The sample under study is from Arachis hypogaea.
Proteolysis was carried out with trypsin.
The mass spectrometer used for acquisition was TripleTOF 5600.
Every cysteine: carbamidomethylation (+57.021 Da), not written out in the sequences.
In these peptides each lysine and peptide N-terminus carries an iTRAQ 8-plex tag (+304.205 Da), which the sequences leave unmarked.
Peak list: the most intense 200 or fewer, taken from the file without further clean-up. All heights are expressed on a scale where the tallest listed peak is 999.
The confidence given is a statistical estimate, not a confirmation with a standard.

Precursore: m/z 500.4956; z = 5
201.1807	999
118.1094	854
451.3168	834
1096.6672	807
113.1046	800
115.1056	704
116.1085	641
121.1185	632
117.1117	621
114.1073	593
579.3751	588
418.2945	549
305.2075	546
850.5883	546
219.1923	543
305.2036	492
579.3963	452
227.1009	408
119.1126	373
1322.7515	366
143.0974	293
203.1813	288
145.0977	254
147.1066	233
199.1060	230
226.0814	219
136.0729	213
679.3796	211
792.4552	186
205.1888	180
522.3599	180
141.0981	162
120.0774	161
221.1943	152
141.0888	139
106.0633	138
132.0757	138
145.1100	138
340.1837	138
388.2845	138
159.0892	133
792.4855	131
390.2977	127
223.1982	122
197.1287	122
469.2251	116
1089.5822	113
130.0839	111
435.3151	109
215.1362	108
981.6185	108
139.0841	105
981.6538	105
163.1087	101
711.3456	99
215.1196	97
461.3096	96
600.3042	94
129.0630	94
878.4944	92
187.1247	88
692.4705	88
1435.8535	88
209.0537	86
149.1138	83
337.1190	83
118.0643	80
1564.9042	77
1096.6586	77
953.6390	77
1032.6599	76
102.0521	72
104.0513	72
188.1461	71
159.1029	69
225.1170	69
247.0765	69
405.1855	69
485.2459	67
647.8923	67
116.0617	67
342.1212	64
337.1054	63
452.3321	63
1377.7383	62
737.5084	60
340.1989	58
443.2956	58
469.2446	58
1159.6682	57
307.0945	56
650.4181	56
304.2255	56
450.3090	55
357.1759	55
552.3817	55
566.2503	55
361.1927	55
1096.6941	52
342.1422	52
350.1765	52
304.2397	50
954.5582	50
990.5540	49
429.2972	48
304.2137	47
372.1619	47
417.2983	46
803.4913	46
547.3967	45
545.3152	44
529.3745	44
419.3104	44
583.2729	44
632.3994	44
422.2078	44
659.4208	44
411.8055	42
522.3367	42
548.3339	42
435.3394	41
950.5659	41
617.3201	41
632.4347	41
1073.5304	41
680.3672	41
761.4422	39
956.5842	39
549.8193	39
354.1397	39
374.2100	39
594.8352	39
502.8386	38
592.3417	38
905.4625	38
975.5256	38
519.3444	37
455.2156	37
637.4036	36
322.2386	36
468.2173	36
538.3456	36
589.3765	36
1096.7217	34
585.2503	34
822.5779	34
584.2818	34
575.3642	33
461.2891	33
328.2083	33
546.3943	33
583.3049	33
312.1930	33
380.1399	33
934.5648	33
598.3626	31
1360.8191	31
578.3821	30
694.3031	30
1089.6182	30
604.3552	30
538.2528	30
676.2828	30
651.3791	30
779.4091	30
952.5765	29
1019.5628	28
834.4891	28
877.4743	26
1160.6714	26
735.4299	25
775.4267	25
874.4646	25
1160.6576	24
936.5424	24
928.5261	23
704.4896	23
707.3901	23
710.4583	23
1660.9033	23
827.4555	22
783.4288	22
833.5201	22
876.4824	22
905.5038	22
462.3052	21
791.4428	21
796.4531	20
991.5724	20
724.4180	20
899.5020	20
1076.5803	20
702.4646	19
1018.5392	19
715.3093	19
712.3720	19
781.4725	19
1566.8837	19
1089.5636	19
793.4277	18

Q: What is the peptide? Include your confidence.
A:
1) LKMDPELENQIGAK (very strong, 99%)

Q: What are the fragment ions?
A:
M immonium 104.0513
reporter ion 113.1046
reporter ion 114.1073
reporter ion 115.1056
reporter ion 116.1085
reporter ion 117.1117
reporter ion 118.1094
reporter ion 119.1126
reporter ion 121.1185
internal LEN 357.1759
a1 390.2977
b1 418.2945
y1 451.3168
internal DPEL 455.2156
y2 522.3599
y3 579.3751
internal PELEN 583.2729
internal PELEN 13C 584.2818
internal KMD 679.3796
y4 692.4705
y5-NH3 803.4913
b2 850.5883
y6 934.5648
a3 953.6390
b3 981.6538
b4 1096.6672
y8-NH3 1159.6682
y8-NH3 13C 1160.6714
b6 1322.7515
b7 1435.8535
b8 1564.9042
b9-H2O 1660.9033

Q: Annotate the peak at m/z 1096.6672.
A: The peak at m/z 1096.6672 is b4: the first 4 residues (LKMD), charge 1+.